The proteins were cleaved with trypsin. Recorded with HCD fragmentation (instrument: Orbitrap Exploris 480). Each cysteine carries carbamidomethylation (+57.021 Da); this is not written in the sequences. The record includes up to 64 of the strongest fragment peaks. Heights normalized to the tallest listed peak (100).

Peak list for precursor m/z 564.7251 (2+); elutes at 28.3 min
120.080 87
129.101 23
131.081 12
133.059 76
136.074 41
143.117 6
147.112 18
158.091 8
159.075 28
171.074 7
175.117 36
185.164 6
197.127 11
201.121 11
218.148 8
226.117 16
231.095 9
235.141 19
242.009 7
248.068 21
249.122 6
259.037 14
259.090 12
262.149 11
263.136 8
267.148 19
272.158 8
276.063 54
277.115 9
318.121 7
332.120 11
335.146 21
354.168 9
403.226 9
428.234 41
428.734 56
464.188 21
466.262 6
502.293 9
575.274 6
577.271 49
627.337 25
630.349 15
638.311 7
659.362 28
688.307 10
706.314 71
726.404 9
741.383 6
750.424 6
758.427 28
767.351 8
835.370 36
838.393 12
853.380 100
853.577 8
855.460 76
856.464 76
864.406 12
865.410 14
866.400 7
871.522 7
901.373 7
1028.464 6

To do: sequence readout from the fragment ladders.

Precursor neutral mass is 1127.436 Da (m/z 564.7251, charge state 2+).

y ladder from the C-terminus, baseline water + proton = 19.018:
y1 175.117: +156.099 = R
y2 335.146: +160.029 = C(+57.02)
y3 464.188: +129.042 = E
y4 577.271: +113.083 = L/I
y5 706.314: +129.043 = E
y6 853.380: +147.066 = F
Last y ion to whole peptide (MH+): 275.06 = possibly C(+57.02) + D (order not shown)

From these steps alone: [275.06]FELECR. Each L may be isoleucine.

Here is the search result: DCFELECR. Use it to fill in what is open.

DC(+57.02) accounts for the 275.06 gap (calc. 275.058).
Calculated mass 1127.438 Da; observed 1127.436 Da.

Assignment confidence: 99%
Peak identities:
imm F 120.080
y1-NH3 158.091
y1 175.117
a2 248.068
b2 276.063
y2-NH3 318.121
y2 335.146
y3 464.188
y4 577.271
y5-H2O 688.307
y5 706.314
y6-H2O 835.370
y6 853.380